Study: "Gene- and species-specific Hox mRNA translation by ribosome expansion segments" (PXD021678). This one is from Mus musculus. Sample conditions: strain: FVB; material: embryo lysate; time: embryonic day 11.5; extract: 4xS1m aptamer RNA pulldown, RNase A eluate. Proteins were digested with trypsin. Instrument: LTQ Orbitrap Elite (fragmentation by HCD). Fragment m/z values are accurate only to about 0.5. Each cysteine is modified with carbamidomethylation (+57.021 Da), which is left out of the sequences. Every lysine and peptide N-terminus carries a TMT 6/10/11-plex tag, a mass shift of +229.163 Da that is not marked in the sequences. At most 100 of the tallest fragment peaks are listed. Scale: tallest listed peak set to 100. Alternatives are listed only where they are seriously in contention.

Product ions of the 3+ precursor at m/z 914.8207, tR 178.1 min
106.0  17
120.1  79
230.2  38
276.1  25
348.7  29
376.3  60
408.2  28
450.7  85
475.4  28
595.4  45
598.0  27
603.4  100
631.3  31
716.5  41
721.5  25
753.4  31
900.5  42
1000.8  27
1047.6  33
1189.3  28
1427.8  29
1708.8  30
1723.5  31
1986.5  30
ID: LHDTFGFVDEDVFFQLGAVK
Conf.: 99%
Mods: only the fixed ones
Monoisotopic mass: 2741.4470 Da
Mass error: -2.5 ppm
Explained intensity: 64%
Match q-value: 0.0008
Source protein: Cell division cycle and apoptosis regulator protein 1 (Ccar1, Q8CH18)
Position in protein: 154-173
Organism: Mus musculus
Neutral mass: 2741.440 Da
Order not shown by the fragments: L1-D3, F5-G6, V8-D9, E10-D11, V12-Q15, G17-A18
Fragment assignments: imm. F = 120.1 | b4++ = 348.7 | y1+ = 376.3 | b6++ = 450.7 | y2+ = 475.4 | b3+ = 595.4 | y4+ = 603.4 | b9++ = 631.3 | y5+ = 716.5 | b11++ = 753.4 | b6+ = 900.5 | b7+ = 1047.6